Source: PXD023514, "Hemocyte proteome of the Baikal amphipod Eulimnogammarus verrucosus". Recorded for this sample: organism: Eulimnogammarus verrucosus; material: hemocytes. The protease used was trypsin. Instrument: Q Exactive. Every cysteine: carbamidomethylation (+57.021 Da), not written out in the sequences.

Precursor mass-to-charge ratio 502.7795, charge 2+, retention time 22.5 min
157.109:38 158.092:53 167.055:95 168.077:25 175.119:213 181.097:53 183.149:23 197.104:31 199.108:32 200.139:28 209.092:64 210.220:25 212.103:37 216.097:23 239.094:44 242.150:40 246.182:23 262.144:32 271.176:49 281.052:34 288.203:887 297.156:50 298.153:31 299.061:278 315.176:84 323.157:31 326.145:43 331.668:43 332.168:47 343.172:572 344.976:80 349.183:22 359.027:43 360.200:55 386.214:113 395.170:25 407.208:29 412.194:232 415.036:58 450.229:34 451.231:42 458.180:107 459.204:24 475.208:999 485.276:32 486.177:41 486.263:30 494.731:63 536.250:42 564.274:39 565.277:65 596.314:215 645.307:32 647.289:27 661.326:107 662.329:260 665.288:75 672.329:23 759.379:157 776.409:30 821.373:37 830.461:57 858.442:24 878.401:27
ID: NLRPDYVK (0.85)
Modified residues: none | Error: -0.6 ppm | Share of listed intensity explained: 7% | Cleavages seen: 3 of 7 | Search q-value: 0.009
Annotated peaks: 200.139 is a2; 246.182 is y2; 596.314 is b5; 759.379 is b6; 858.442 is b7